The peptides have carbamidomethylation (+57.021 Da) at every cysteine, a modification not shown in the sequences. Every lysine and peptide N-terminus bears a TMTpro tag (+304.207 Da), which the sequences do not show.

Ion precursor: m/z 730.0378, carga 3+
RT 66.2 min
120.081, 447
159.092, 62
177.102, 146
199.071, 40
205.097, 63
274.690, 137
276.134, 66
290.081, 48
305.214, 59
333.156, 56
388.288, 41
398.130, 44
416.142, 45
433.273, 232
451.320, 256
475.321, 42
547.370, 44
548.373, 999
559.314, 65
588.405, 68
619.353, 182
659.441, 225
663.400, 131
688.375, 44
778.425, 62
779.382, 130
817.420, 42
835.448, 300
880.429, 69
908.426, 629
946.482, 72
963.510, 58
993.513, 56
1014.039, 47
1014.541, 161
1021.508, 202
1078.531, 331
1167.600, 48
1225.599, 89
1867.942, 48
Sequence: QWCEIGFQGDDPK
ID confidence: very high
Could also be: none in contention
PTMs: only the fixed ones | Molecular formula: C85[13C]14H148N20[15N]4O29S | Intensity explained: 84% | Cleavages seen: 12 of 12 | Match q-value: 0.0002 | Taxon: Mus musculus | Order taken from the database: none
Assigned peaks:
120.081, 447 immonium F
159.092, 62 immonium W
177.102, 146 int. GF-CO
199.071, 40 ?
205.097, 63 int. GF
274.690, 137 y2^2
276.134, 66 int. FQ
290.081, 48 int. CE
305.214, 59 tag ion
333.156, 56 int. GFQ
388.288, 41 ?
398.130, 44 ?
416.142, 45 int. QGDD
433.273, 232 b1
451.320, 256 y1
475.321, 42 ?
547.370, 44 ?
548.373, 999 y2
559.314, 65 ?
588.405, 68 ?
619.353, 182 b2
659.441, 225 ?
663.400, 131 y3
688.375, 44 ?
778.425, 62 y4
779.382, 130 b3
817.420, 42 ?
835.448, 300 y5
880.429, 69 a4
908.426, 629 b4
946.482, 72 y6-NH3
963.510, 58 y6
993.513, 56 a5
1014.039, 47 ?
1014.541, 161 ?
1021.508, 202 b5
1078.531, 331 b6
1167.600, 48 y8
1225.599, 89 b7
1867.942, 48 ?

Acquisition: Organism(s): Mus musculus. Experimental condition: extract: streptavidin-enriched biotinylated proteins; fraction: fraction 5. Cleavage enzyme: trypsin. Fragmentation used: HCD.